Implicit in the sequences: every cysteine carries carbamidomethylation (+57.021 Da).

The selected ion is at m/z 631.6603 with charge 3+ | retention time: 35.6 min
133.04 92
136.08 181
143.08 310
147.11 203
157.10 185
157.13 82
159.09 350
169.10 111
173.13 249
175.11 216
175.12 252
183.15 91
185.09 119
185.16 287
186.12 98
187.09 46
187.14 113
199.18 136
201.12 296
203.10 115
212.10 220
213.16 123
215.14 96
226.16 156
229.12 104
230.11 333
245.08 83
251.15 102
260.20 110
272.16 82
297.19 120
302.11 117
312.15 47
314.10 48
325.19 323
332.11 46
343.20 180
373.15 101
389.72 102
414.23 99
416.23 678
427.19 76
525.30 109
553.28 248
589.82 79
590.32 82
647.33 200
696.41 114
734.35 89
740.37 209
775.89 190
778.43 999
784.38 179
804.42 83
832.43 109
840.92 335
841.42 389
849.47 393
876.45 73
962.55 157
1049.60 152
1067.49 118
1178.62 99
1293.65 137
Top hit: (carb)-VSLAWDESLAPKHPGSR [99%]
Mods: carbamylation on the N-terminus
Elemental formula: C83H129N25O26
Calculated mass: 1891.9541 Da
Precursor mass error: +2.6 ppm
Matched intensity: 64%
Neutral mass: 1891.959 Da
Residues whose order the peaks leave open: P11-K12, P14-S16
Assignments: b1 (143.08), imm W (159.09), internal AP (169.10), internal SL-CO (173.13), y1 (175.12), internal SL (201.12), b2-H2O (212.10), internal PK (226.16), b2 (230.11), internal DE (245.08), internal SLA (272.16), internal APK (297.19), internal WD (302.11), internal DES-H2O (314.10), b3-H2O (325.19), internal DES (332.11), b3 (343.20), internal AWD (373.15), y7²⁺ (389.72), b4 (414.23), y4 (416.23), y10²⁺ (525.30), y5 (553.28), y11²⁺ (589.82), y11²⁺+i (590.32), y12²⁺ (647.33), y13²⁺ (740.37), y14²⁺ (775.89), y7 (778.43), y15²⁺ (832.43), y8 (849.47), y9 (962.55), y11 (1178.62), y12 (1293.65)

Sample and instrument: Taxonomy: Homo sapiens. The sample: material: lung tissue; clinical group: lung squamous cell carcinoma tumor; method: label-free LC-MS/MS, Q Exactive, basic reversed-phase fractionation; fraction: bRPLC fraction 12. Precursors were fragmented using HCD.